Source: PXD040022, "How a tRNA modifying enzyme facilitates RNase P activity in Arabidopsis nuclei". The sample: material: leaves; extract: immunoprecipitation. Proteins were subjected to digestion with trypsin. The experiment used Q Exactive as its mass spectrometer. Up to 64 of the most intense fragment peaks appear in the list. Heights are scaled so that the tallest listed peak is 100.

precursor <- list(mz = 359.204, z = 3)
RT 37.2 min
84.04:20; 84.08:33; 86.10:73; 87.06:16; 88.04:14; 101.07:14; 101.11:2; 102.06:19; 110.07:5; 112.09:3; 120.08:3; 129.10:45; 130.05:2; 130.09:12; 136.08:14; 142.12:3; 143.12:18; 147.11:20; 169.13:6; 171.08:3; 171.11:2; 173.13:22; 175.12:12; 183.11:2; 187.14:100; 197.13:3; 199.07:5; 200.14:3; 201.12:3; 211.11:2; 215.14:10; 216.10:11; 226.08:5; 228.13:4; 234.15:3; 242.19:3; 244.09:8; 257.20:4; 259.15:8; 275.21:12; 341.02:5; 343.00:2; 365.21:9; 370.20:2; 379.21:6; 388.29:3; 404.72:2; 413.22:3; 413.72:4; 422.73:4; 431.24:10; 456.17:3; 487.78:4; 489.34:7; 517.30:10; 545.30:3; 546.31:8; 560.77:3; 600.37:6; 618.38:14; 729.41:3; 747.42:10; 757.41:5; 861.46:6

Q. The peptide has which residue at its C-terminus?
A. Lysine (K).

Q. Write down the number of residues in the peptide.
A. Length: 9 residues.

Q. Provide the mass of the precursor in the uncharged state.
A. 1074.590 Da = 3 × (m/z − 1.00728).

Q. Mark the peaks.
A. a2 = 187.14 | Imm-L/I = 86.10 | y1-H2O = 129.10 | Imm-K-NH3 = 84.08 | y1 = 147.11 | Imm-E-H2O = 84.04 | Imm-E = 102.06 | Imm-N = 87.06 | y5 = 618.38 | y2 = 275.21 | y1-NH3 = 130.09 | internal NE-CO = 216.10 | y6 = 747.42 | b2 = 215.14 | y7^2 = 431.24 | y6-H2O^2 = 365.21 | internal NE = 244.09 | y4 = 489.34 | y7 = 861.46 | y5-H2O = 600.37 | internal NE-H2O = 226.08 | y7-NH3^2 = 422.73 | y2-H2O = 257.20 | y8^2 = 487.78 | internal LN = 228.13 | internal IK = 242.19 | y3 = 388.29 | y6-H2O = 729.41 | b2-H2O = 197.13 | internal LN-CO = 200.14 | Imm-K = 101.11

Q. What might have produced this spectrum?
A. TLNEETIKK
Probability correct: 99%

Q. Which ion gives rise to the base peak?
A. The peak at m/z 187.14 comes from a2, that is, the first 2 residues (TL), charge 1+, minus CO.